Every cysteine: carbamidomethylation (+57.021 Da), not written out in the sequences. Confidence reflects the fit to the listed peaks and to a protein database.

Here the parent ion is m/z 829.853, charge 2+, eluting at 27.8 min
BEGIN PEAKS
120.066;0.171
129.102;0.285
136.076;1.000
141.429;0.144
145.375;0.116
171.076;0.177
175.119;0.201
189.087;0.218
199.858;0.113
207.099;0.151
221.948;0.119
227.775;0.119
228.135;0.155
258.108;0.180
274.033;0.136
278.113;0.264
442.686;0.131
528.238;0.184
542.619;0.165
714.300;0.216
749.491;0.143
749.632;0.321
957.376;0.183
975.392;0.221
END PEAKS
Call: TPQNSADCTYNLSST [high]
Molecular formula: C66H103N19O29S
Share of listed intensity explained: 54%
Bond coverage: 5 of 14
Neutral mass: 1657.691 Da
Cleavage: one end was not made by the enzyme
Fragment annotation: y(1) (120.066), imm Y (136.076), y(2)-H2O (189.087), y(2) (207.099), internal NL (228.135), internal YN (278.113), b(5) (528.238), b(7) (714.300), b(9)-H2O (957.376), b(9) (975.392)

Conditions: Taxon: Toxoplasma gondii RH. The sample: strain: RH TIR1; material: tachyzoites grown in human foreskin fibroblasts; genotype: VMP1 auxin-inducible degron, HA-tagged; treatment: no auxin (IAA); time: 48 h post-infection; extract: anti-HA immunoprecipitate. Digested with trypsin. Measured on Q Exactive HF (HCD).